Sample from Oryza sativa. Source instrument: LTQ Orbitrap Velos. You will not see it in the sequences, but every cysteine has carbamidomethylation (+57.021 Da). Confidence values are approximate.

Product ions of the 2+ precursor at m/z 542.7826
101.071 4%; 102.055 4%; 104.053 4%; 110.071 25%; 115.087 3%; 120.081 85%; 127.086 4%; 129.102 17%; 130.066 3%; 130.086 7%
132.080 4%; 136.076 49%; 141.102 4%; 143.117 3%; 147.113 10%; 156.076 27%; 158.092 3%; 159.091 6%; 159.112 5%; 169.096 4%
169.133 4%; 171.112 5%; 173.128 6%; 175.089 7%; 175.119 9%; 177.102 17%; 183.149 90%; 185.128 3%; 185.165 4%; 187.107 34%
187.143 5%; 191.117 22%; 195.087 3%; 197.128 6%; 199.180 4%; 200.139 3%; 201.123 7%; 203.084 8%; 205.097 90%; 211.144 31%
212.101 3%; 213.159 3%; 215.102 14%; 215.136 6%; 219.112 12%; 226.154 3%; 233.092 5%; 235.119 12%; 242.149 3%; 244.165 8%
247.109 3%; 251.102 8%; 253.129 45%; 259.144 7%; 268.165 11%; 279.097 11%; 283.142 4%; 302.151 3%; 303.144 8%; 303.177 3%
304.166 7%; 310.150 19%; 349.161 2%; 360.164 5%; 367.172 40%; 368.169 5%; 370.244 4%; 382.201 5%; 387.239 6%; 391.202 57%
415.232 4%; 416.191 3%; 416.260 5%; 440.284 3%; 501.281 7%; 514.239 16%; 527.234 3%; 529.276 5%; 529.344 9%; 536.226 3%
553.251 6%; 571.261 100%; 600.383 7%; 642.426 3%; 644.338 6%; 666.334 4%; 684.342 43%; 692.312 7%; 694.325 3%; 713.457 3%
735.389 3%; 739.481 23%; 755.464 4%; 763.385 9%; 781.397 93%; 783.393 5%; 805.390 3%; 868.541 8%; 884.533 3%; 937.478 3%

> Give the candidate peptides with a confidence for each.
M[+15.9949]RPIHMQR
ID confidence: 0.99

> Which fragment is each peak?
571.261 y4+
781.397 y6+
391.202 y6++
684.342 y5+
110.071 imm. H
175.119 y1+
553.251 y4-H2O+
101.071 imm. Q
104.053 imm. M
303.177 y2+
937.478 y7+
158.092 y1-NH3+